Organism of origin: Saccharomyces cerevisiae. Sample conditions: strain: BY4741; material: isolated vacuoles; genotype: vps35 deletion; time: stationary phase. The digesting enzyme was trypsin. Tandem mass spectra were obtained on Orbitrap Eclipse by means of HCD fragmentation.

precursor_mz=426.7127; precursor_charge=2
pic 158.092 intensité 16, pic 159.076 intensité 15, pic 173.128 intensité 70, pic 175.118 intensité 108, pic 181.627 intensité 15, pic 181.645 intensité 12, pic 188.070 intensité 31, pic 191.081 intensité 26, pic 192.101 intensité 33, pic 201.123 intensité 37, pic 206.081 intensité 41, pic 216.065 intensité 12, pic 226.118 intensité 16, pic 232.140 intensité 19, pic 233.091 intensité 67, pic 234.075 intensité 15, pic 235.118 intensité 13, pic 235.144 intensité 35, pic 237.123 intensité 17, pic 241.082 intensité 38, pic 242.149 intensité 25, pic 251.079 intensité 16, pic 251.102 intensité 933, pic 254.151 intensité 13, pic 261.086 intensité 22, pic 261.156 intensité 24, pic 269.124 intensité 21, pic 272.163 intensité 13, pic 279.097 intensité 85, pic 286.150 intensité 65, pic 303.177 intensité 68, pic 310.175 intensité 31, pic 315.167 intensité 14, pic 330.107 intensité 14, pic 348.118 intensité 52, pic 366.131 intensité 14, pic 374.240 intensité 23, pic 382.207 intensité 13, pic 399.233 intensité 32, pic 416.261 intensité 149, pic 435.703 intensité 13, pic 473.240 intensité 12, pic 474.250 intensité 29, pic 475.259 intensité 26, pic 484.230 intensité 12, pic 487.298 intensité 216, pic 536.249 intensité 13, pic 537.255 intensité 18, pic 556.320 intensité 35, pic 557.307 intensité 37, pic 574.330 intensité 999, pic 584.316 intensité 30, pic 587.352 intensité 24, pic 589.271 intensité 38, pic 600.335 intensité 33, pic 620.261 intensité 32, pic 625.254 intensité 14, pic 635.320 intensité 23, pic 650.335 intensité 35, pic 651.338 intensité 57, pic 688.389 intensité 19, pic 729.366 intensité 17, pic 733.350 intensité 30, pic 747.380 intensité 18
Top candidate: DYSALQR - very strong, 99%
Modifications: none
Theoretical neutral mass: 851.4137 Da
Error: -3.4 ppm
Share of listed intensity explained: 71%
Backbone bonds with an ion: 5 of 6
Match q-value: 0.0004
Protein's organism: Saccharomyces cerevisiae
Neutral mass: 851.411 Da
Fragment assignments: 158.092 is y1-NH3+, 159.076 is internal SA, 175.118 is y1+, 242.149 is internal LQ, 251.102 is a2+, 261.086 is b2-H2O+, 279.097 is b2+, 286.150 is y2-NH3+, 303.177 is y2+, 348.118 is b3-H2O+, 366.131 is b3+, 399.233 is y3-NH3+, 416.261 is y3+, 487.298 is y4+, 556.320 is y5-H2O+, 557.307 is y5-NH3+, 574.330 is y5+